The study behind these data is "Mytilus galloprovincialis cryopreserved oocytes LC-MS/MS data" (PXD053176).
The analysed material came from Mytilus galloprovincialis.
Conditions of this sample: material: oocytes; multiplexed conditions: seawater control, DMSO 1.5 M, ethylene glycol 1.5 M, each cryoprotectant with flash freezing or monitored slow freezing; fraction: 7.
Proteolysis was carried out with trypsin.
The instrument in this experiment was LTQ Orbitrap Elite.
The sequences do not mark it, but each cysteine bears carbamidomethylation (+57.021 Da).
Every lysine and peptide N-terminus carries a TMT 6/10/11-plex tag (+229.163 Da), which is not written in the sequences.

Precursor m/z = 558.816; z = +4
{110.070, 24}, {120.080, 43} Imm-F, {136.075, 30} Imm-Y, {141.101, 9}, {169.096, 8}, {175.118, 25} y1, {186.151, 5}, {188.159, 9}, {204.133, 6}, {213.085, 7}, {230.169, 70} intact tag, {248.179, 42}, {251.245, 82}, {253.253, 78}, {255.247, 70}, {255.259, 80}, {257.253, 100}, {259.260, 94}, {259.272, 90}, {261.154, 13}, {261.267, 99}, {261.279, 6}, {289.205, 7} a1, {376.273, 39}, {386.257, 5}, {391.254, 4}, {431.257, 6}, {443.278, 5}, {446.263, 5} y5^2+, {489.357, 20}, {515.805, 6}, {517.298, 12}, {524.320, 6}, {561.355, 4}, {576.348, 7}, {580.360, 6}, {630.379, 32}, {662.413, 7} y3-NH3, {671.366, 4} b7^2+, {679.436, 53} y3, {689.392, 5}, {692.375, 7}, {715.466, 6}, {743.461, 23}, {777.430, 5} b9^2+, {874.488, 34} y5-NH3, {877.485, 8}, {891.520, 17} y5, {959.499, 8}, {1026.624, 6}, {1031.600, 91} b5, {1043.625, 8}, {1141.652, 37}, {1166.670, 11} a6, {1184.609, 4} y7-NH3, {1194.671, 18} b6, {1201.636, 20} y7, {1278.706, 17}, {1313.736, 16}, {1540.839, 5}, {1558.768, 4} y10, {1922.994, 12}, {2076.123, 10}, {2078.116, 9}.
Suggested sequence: SKLEDYFPDFKR (0.90)
Modifications: only the fixed ones | Intensity explained: 28% | From protein: Guanine nucleotide-binding protein G(s) subunit alpha (MGAL_10B058888, A0A8B6HDX4) | Residues: 292-303 | Taxon: Mytilus galloprovincialis | Neutral mass: 2231.235 Da